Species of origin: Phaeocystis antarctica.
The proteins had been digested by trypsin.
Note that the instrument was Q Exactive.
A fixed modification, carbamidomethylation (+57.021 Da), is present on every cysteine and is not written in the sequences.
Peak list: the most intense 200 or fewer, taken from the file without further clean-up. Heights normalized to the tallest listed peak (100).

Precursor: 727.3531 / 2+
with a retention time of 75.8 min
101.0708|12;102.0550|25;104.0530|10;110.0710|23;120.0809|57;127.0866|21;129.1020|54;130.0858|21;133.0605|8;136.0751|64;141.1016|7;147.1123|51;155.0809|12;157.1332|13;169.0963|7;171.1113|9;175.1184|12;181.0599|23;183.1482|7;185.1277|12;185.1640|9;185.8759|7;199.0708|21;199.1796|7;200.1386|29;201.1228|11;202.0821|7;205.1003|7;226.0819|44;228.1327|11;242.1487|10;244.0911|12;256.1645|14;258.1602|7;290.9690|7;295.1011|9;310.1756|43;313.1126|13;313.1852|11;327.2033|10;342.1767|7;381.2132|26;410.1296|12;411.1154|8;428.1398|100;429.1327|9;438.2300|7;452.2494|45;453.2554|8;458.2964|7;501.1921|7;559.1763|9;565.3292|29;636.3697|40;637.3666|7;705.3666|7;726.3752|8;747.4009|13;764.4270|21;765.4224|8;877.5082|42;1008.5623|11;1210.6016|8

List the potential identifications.
ENSDMLQAIAAYK
Estimated confidence: high

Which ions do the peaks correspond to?
147.1123 → y1
310.1756 → y2
381.2132 → y3
452.2494 → y4
565.3292 → y5
636.3697 → y6
764.4270 → y7
877.5082 → y8
1008.5623 → y9
1210.6016 → y11
244.0911 → b2
129.1020 → y1-H2O
130.0858 → y1-NH3
747.4009 → y7-NH3
226.0819 → b2-H2O
313.1126 → b3-H2O
428.1398 → b4-H2O
429.1327 → b4-NH3
559.1763 → b5-H2O
102.0550 → a1
157.1332 → int. AI-CO
185.1277 → int. AI
202.0821 → int. NS
242.1487 → int. LQ
256.1645 → int. AIA
313.1852 → int. LQA
327.2033 → int. AIAA
101.0708 → immonium Q
104.0530 → immonium M
136.0751 → immonium Y
453.2554 → y4 isotope

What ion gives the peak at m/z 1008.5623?
Assignment for m/z 1008.5623: y9, i.e. the last 9 residues (MLQAIAAYK), charge 1+.

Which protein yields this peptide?
Uncharacterized protein (PANT1444_LOCUS2509, A0A7S0HBH7), residues 204 to 216.

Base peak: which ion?
m/z 428.1398, ion b4-H2O, the first 4 residues (ENSD), charge 1+ after loss of water.